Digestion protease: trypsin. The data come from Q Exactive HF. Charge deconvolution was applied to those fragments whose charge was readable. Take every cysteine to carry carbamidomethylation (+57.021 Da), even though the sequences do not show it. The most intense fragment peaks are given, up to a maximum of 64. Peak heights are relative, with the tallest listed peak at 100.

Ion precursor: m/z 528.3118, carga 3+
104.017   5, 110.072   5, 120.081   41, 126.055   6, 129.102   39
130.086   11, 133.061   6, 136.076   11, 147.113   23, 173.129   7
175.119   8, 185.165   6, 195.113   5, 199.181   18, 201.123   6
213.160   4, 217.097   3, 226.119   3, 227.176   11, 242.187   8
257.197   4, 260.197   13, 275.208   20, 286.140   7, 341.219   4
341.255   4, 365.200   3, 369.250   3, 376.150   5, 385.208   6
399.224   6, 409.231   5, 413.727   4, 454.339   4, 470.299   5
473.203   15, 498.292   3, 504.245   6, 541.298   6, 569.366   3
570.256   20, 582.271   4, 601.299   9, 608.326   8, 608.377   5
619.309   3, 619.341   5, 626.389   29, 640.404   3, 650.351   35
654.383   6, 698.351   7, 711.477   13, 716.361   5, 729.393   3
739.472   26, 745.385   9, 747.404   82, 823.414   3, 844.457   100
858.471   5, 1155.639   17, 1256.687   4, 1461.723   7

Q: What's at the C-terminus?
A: The residue is lysine (K).

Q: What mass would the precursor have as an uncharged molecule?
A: 1581.914 Da, which is the difference m/z − 1.00728 multiplied by 3.

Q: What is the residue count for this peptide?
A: Length: 14 residues.

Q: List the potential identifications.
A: LKVLDGIPPPYDKK (confident, 99%)

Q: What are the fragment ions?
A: 844.46 -> y7 | 747.40 -> y6 | 129.10 -> y1-H2O | 650.35 -> y5 | 626.39 -> b6 | 739.47 -> b7 | 147.11 -> y1 | 275.21 -> y2 | 570.26 -> internal-PPPYD | 473.20 -> internal-PPYD | 711.48 -> a7 | 136.08 -> Imm-Y | 130.09 -> y1-NH3 | 601.30 -> internal-PPYDK | 242.19 -> b2 | 698.35 -> internal-PPPYDK | 286.14 -> internal-LDG | 185.17 -> internal-VL-CO | 385.21 -> internal-VLDG | 504.25 -> internal-PYDK | 399.22 -> internal-LDGI | 195.11 -> internal-PP | 376.15 -> internal-PYD | 608.38 -> b6-H2O | 213.16 -> internal-VL | 413.73 -> y7-H2O++ | 454.34 -> b4 | 341.26 -> b3 | 257.20 -> y2-H2O | 729.39 -> y6-H2O | 365.20 -> y6-H2O++ | 569.37 -> b5